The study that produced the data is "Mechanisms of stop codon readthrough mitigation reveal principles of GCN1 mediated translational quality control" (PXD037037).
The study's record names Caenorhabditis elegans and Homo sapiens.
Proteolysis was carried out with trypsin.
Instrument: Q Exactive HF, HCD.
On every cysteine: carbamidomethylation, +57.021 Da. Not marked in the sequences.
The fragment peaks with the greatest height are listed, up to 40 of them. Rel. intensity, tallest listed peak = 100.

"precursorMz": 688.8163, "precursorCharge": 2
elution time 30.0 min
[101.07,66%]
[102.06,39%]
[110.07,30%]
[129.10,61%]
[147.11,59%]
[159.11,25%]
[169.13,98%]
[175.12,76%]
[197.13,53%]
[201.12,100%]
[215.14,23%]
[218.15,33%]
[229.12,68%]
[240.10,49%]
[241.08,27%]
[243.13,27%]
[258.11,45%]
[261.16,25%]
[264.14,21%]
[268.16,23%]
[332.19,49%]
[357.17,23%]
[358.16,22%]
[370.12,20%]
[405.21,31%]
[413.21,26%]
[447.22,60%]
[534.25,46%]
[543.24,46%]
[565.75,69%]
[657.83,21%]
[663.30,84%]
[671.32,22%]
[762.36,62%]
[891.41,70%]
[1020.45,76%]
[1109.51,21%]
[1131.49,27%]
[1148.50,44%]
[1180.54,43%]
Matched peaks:
y1 +R: 175.12
y3 +TE: 405.21
y4 +E: 534.25
y5 +E: 663.30
y6 +V: 762.36
y7 +E: 891.41
y8 +E: 1020.45
y9 +Q: 1148.50
b2 +VE: 229.12
b3 +Q: 357.17
y9-NH3: 1131.49
y9-H2O²⁺: 565.75
a2: 201.12
internal EQ-H2O: 240.10
internal EQ: 258.11
internal EEV: 358.16
imm. Q: 101.07
imm. E: 102.06
Leading candidate: VEQEEVEETER, very strong, 99%
Chemical formula: C55H89N15O26
Precursor error: +5.6 ppm
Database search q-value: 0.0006
Protein: Small ribosomal subunit protein mS31 (mrps-31, Q09261)
Taxon: Caenorhabditis elegans
Order taken from the database: V1-E2, T9-E10